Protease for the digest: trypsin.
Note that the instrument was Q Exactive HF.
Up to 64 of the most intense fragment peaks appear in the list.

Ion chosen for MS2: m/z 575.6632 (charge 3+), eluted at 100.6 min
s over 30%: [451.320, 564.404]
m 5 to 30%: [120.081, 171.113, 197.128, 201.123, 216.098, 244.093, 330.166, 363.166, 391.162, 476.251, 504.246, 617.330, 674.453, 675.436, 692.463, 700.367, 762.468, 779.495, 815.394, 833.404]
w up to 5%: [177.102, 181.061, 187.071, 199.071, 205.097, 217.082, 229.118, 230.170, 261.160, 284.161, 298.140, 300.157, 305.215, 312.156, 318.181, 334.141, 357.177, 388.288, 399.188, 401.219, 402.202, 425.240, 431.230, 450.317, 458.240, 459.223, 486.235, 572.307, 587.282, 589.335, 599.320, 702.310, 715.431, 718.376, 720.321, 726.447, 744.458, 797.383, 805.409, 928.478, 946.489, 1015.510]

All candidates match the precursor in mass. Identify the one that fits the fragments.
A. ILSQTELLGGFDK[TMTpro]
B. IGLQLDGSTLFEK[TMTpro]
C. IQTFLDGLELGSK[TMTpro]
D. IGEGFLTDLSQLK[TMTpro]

Select D (IGEGFLTDLSQLK[TMTpro]). Count of matched b and y ions: 1 for A, 2 for B, 2 for C and 12 for D.

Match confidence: very high, 99%
Marked peaks:
* 451.320 = y1
* 564.404 = y2
* 692.463 = y3
* 779.495 = y4
* 171.113 = b2
* 300.157 = b3
* 357.177 = b4
* 504.246 = b5
* 617.330 = b6
* 718.376 = b7
* 833.404 = b8
* 946.489 = b9
* 674.453 = y3-H2O
* 675.436 = y3-NH3
* 762.468 = y4-NH3
* 486.235 = b5-H2O
* 599.320 = b6-H2O
* 700.367 = b7-H2O
* 815.394 = b8-H2O
* 928.478 = b9-H2O
* 1015.510 = b10-H2O
* 476.251 = a5
* 589.335 = a6
* 805.409 = a8
* 177.102 = GF-CO internal
* 187.071 = GE internal
* 199.071 = TD-H2O internal
* 201.123 = LS internal
* 205.097 = GF internal
* 216.098 = SQ internal
* 217.082 = TD internal
* 229.118 = DL internal
* 244.093 = GEG internal
* 261.160 = FL internal
* 312.156 = LTD-H2O internal
* 318.181 = GFL internal
* 330.166 = LTD internal
* 334.141 = EGF internal
* 391.162 = GEGF internal
* 120.081 = Imm-F
* 305.215 = tag ion